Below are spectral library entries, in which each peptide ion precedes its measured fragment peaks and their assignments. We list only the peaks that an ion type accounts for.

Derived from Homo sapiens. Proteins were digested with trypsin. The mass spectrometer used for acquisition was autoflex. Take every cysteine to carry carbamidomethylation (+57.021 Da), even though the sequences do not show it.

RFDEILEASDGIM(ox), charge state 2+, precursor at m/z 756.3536
336.157 <15> [y3+]
451.182 <26> [y4+]
487.753 <22> [b8++]
538.216 <46> [y5+]
617.287 <23> [b11++]
661.326 <55> [b5+]
724.355 <14> [precursor-CH4SO++]
738.290 <13> [y7+]
774.413 <100> [b6+]
903.452 <83> [b7+]
974.493 <54> [b8+]
1061.528 <13> [b9+]
1062.538 <15> [b9+ isotope]
1176.552 <30> [b10+]
1233.573 <75> [b11+]
1346.653 <32> [b12+]
Posterior probability: 99%

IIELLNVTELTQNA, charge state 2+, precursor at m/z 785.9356
332.152 <23> [y3+]
356.217 <82> [b3+]
433.201 <33> [y4+]
469.299 <95> [b4+]
582.387 <33> [b5+]
696.425 <66> [b6+]
767.499 <24> [a7+]
795.496 <100> [b7+]
878.526 <27> [b8-H2O+]
896.540 <52> [b8+]
1007.571 <38> [b9-H2O+]
1025.580 <45> [b9+]
Posterior probability: 99%